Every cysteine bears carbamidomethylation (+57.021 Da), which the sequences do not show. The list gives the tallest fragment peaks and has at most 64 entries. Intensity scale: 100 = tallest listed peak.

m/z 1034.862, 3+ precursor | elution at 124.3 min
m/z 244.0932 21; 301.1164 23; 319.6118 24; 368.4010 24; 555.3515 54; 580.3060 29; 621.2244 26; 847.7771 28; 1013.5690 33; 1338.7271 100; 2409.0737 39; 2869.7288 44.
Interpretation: QDGVVSTSIIYFTEHSPPMPPYTPPTLK
Conf.: tentative
Precursor neutral mass: 3101.564 Da
Labelled peaks:
| m/z | ion |
|---|---|
| 555.3515 | y5+ |
| 1013.5690 | y9+ |
| 1338.7271 | y12+ |
| 244.0932 | b2+ |
| 301.1164 | b3+ |

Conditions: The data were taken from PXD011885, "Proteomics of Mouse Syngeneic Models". Species sampled: Mus musculus. Sample details: strain: RENCA; tumor type: renal cancer; extract: membrane-enriched fraction. The peptides result from digestion with trypsin. Note that the data were acquired on Q Exactive with HCD fragmentation.